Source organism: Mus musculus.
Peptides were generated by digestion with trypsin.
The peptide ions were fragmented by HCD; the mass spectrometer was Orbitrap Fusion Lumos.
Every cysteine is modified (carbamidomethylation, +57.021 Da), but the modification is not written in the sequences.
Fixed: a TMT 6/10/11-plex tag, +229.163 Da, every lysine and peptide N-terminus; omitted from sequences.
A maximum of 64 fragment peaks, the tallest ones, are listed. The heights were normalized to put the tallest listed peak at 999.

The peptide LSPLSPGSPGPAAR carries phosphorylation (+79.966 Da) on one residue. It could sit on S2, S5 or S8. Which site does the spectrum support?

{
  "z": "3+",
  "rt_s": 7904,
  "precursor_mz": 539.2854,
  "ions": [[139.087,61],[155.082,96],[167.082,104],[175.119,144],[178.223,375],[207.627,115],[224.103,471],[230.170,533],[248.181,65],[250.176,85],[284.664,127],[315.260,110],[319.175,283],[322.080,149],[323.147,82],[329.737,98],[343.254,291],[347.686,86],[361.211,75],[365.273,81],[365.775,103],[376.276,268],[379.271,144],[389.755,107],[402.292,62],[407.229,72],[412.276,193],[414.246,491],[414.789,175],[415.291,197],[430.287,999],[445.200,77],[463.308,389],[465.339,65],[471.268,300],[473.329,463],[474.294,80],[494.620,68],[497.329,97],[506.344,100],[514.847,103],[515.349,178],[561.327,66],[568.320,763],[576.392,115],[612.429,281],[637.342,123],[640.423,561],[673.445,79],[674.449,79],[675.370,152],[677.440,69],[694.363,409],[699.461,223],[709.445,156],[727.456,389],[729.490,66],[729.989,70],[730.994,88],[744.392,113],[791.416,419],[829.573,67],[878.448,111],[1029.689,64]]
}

When tested against y9++ at 445.200 and b5 at 727.456, the placement at S8 holds and the placement at S5 does not. The site that agrees with b2 at 430.287, b4 at 640.423 and b5 at 727.456 is S8 and not S2. The site is S8: LSPLSPGS(+79.97)PGPAAR.

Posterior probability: 99%
Peak assignments: 175.119 is y1, 414.246 is y4, 207.627 is y4++, 471.268 is y5, 568.320 is y6, 284.664 is y6++, 445.200 is y9++, 343.254 is b1, 430.287 is b2, 640.423 is b4, 727.456 is b5, 637.342 is y7-H3PO4, 319.175 is y7-H3PO4++, 694.363 is y8-H3PO4, 347.686 is y8-H3PO4++, 791.416 is y9-H3PO4, 878.448 is y10-H3PO4, 412.276 is b2-H2O, 709.445 is b5-H2O, 315.260 is a1, 402.292 is a2, 612.429 is a4, 699.461 is a5, 155.082 is int PG, 322.080 is int PGS(+79.97), 230.170 is intact tag